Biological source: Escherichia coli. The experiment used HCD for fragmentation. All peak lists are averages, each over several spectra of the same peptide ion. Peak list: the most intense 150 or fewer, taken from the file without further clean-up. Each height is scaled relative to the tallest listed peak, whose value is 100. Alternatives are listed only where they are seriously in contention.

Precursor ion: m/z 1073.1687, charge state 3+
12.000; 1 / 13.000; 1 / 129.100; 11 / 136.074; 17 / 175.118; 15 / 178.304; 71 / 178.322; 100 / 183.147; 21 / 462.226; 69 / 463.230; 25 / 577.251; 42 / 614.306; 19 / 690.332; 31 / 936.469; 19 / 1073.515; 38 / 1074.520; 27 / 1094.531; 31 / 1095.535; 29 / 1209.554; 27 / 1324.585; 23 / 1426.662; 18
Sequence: DIKEQEVYM[+15.9949]GEIPLMTDN[+0.9840]GTFVIN[+0.9840]GTER
Match probability: 55%
Alternative assignments: DIKEQEVYMGEIPLM[+15.9949]TDN[+0.9840]GTFVIN[+0.9840]GTER (35%)
Fragment matches (best match): 175.118 (y1) | 462.226 (y4) | 577.251 (y5) | 690.332 (y6) | 936.469 (y8) | 1094.531 (y10) | 1324.585 (y12) | 614.306 (b5) | 136.074 (Imm-Y) | 463.230 (y4 isotope) | 1095.535 (y10 isotope)